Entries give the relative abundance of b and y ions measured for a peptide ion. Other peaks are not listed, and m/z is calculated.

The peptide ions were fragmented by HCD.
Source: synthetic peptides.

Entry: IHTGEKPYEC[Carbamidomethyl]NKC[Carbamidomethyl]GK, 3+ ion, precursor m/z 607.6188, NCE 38
147.1128/9 (y1);
204.1343/18 (y2);
251.1503/100 (b2);
352.1979/10 (b3);
364.1649/33 (y3);
492.2599/8 (y4);
578.2497/24 (y9^2);
606.3028/12 (y5);
642.2972/16 (y10^2);
735.3292/15 (y12^2);
766.3334/19 (y6);
785.8531/26 (y13^2);
895.3760/20 (y7);
1058.4393/8 (y8);
1155.4922/63 (y9)

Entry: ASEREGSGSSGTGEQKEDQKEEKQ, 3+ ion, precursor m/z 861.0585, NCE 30
147.0764/50 (y1);
275.1714/67 (y2);
404.2140/33 (y3);
444.2201/17 (b4);
533.2566/17 (y4);
581.2910/17 (y9^2);
630.2842/17 (b6);
645.3203/33 (y10^2);
661.3515/17 (y5);
789.4101/50 (y6);
839.3691/50 (b17^2);
860.9028/100 (y15^2);
896.8826/83 (b18^2);
904.4371/33 (y7);
948.4017/17 (b10);
960.9119/17 (b19^2);
1005.4232/33 (b11);
1024.9594/50 (b20^2);
1033.4796/33 (y8);
1089.4807/50 (b21^2);
1106.4708/17 (b12);
1154.0020/67 (b22^2);
1161.5746/17 (y9);
1218.0494/17 (b23^2);
1292.5349/50 (b14);
1420.5935/17 (b15)

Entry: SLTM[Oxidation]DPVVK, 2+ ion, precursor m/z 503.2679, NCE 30
147.1128/22 (y1);
201.1234/41 (b2);
246.1812/13 (y2);
302.1711/7 (b3);
345.2496/1 (y3);
403.2098/55 (y7^2);
442.3024/51 (y4);
459.7519/7 (y8^2);
557.3293/23 (y5);
564.2334/3 (b5);
704.3647/32 (y6);
805.4124/100 (y7)

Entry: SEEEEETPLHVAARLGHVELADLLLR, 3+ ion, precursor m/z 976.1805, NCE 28
175.1190/23 (y1);
217.0819/45 (b2);
288.2030/4 (y2);
346.1245/28 (b3);
475.1671/23 (b4);
514.3712/43 (y4);
589.8482/4 (y10^2);
604.2097/11 (b5);
629.3981/2 (y5);
700.4352/4 (y6);
733.2523/9 (b6);
752.9515/6 (y13^2);
788.4701/11 (y14^2);
813.5193/6 (y7);
823.9886/49 (y15^2);
834.2999/11 (b7);
873.5229/26 (y16^2);
942.0523/28 (y17^2);
942.5618/60 (y8);
992.9898/2 (b18^2);
1041.6302/9 (y9);
1047.1207/100 (y19^2);
1057.5111/4 (b19^2);
1097.6445/28 (y20^2);
1162.1659/21 (y21^2);
1178.6892/2 (y10);
1181.4957/9 (b10);
1207.0851/6 (b22^2);
1226.6871/19 (y22^2);
1235.7107/2 (y11);
1280.5641/9 (b11);
1291.2085/9 (y23^2);
1348.7947/2 (y12);
1422.6383/2 (b13)